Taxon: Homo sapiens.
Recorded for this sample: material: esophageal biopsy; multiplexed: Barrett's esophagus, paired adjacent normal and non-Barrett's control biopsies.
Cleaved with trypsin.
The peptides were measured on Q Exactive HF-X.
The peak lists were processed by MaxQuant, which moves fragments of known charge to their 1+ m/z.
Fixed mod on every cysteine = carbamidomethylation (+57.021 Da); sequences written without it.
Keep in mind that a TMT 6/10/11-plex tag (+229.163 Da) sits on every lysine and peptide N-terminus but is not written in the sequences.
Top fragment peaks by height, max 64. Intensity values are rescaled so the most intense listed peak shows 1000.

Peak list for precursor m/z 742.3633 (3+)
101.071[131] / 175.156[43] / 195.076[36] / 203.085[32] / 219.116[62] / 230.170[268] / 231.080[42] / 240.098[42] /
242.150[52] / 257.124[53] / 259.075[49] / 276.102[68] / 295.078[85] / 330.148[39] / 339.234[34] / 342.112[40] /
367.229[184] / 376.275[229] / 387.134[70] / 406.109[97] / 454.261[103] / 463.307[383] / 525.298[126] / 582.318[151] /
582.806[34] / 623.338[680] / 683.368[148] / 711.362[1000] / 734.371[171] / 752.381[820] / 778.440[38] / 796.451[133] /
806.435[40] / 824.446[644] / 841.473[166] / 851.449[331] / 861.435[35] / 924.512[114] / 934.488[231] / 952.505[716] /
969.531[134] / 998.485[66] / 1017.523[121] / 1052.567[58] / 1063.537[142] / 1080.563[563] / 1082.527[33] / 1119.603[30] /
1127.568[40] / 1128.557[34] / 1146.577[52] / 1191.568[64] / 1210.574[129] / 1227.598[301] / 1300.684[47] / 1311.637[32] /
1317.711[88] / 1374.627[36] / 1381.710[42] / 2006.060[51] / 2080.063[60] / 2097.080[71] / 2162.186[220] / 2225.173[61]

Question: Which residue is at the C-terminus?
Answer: K (lysine).

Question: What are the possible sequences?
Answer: HSAGELQQM(+15.99)M(+15.99)VECSK [firm]

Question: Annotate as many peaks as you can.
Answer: b(5) (711.36) | y(4) (752.38) | b(7) (952.51) | y(3) (623.34) | b(6) (824.45) | b(8) (1080.56) | y(2) (463.31) | y(5) (851.45) | b(9) (1227.60) | cleaved tag (230.17) | b(7)-H2O (934.49) | y(1) (376.28) | b(1) (367.23) | y(4)-H2O (734.37) | b(4) (582.32) | a(5) (683.37) | b(8)-NH3 (1063.54) | a(6) (796.45) | immonium Q (101.07) | b(9)-NH3 (1210.57) | b(3) (525.30) | a(7) (924.51) | b(2) (454.26) | internal-M(+15.99)M(+15.99) (295.08) | internal-QM(+15.99) (276.10) | y(6) (998.49) | a(8) (1052.57) | internal-QQ (257.12) | internal-LQ (242.15) | b(6)-H2O (806.44) | b(10) (1374.63) | a(1) (339.23)

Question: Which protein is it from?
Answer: Carnitine O-palmitoyltransferase 2, mitochondrial (CPT2, P23786), residues 523 to 537.